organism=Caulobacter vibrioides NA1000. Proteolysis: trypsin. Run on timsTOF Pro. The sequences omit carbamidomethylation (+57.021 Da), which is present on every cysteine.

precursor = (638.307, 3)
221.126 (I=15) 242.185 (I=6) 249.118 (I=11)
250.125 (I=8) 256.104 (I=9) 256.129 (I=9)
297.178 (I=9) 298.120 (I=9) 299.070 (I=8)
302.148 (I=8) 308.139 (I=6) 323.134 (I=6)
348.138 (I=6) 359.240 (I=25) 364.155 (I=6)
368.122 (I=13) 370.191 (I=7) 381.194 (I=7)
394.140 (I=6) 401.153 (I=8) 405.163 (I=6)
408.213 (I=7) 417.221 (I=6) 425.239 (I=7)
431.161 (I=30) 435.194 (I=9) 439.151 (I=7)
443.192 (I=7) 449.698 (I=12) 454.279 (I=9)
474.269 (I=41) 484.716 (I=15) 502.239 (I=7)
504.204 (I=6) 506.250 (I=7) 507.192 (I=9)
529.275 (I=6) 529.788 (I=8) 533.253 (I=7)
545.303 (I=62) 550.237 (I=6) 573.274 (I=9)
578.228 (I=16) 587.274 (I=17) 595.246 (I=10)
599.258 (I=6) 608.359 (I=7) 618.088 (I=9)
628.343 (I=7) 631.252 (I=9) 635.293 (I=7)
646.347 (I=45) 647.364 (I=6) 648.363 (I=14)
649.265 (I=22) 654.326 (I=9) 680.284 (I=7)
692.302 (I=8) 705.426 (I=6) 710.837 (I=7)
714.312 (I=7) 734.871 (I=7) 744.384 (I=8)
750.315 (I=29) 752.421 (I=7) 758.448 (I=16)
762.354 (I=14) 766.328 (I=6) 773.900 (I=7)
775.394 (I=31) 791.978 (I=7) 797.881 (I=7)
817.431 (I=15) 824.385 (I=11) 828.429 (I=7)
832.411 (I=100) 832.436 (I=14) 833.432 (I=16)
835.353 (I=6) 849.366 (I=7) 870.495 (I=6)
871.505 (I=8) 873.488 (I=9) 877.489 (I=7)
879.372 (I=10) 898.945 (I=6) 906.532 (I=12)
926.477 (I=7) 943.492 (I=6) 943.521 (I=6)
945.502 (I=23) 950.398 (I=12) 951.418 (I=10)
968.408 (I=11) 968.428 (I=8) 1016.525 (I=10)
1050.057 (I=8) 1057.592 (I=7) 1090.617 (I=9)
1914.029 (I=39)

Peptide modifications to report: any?
No, there is none to report.

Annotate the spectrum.
359.240 -> y3 +AIR; 474.269 -> y4 +D; 545.303 -> y5 +A; 646.347 -> y6 +T; 775.394 -> y7 +E; 832.411 -> y8 +G; 945.502 -> y9 +L; 1016.525 -> y10 +A; 417.221 -> b4; 635.293 -> b6 +SM; 750.315 -> b7 +D; 968.428 -> b9 +FA; 628.343 -> y6-H2O; 824.385 -> y16-NH3(2+); 302.148 -> b3-H2O; 879.372 -> b8-H2O; 950.398 -> b9-H2O; 221.126 -> a2; 256.129 -> internal APS; 431.161 -> internal PSMD; 578.228 -> internal PSMDF; 649.265 -> internal PSMDFA

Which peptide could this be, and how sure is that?
TFAPSMDFALGETADAIR, probability 0.99

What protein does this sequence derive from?
Isovaleryl-CoA dehydrogenase, mitochondrial (CCNA_02254, A0A0H3C9D3), residues 4 to 21.

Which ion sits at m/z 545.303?
m/z 545.303 is identified as y5, representing the last 5 residues (ADAIR), charge 1+.

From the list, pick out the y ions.
y3, y4, y5, y6, y7, y8, y9 and y10.